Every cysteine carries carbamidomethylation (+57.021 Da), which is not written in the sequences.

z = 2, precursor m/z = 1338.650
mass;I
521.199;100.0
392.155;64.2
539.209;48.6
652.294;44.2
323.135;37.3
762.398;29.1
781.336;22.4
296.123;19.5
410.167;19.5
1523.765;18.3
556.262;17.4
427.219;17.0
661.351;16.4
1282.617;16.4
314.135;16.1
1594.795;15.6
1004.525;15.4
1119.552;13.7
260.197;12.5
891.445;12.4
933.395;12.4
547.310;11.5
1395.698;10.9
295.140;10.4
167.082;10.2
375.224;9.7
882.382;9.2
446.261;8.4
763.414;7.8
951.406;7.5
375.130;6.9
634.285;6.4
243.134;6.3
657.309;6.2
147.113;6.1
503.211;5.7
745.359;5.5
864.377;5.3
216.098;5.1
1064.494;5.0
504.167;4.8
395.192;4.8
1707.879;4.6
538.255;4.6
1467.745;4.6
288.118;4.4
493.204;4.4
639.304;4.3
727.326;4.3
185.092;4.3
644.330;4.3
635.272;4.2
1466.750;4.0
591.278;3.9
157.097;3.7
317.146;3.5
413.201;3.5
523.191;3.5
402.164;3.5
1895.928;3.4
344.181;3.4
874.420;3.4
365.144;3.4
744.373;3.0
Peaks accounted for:
* 147.113 = y1
* 260.197 = y2
* 375.224 = y3
* 446.261 = y4
* 547.310 = y5
* 661.351 = y6
* 762.398 = y7
* 891.445 = y8
* 1004.525 = y9
* 1119.552 = y10
* 1282.617 = y11
* 1395.698 = y12
* 1466.750 = y13
* 1523.765 = y14
* 1594.795 = y15
* 1707.879 = y16
* 323.135 = b3
* 410.167 = b4
* 539.209 = b5
* 652.294 = b6
* 781.336 = b7
* 882.382 = b8
* 644.330 = y6-NH3
* 874.420 = y8-NH3
* 392.155 = b4-H2O
* 521.199 = b5-H2O
* 634.285 = b6-H2O
* 635.272 = b6-NH3
* 864.377 = b8-H2O
* 951.406 = b9-H2O
* 1064.494 = b10-H2O
* 295.140 = a3
* 157.097 = internal PS-CO
* 167.082 = internal PS-H2O
* 185.092 = internal PS
* 216.098 = internal TN
* 243.134 = internal EL
* 288.118 = internal TAD
* 296.123 = internal PSE-H2O
* 314.135 = internal PSE
* 317.146 = internal TNT
* 344.181 = internal LET
* 402.164 = internal NTAD
* 427.219 = internal PSEL
* 556.262 = internal PSELE
* 657.309 = internal PSELET
* 1467.745 = y13 M+1
Interpretation: (pyro)-QNPSELETSIAGALYDLETNTADLK - very high, 99%
Mods: cyclisation to pyroglutamate on the N-terminus
Formula: C115H182N28O45
Theoretical neutral mass: 2675.2814 Da
Intensity explained: 89%
Bond coverage: 22 of 24
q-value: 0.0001
Source protein: 40S ribosomal protein S7 (MMYC01_201837, A0A175WDV5)
Taxon: Madurella mycetomatis
Stretches of unproven order: Q1-P3

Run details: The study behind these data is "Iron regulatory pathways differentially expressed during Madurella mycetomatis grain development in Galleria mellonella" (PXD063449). The biological source of the sample is Madurella mycetomatis. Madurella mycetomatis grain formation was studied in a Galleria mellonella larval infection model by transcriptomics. Sample details: strain: MM55; material: mycelia; treatment: iron limitation; time: 7 days; medium: iron-deplete yeast nitrogen base with glucose and glutamine, pH 6.5; extract: SDS lysate, FASP tryptic digest. Proteolysis: trypsin. Spectra were acquired by HCD fragmentation; the instrument was Q Exactive.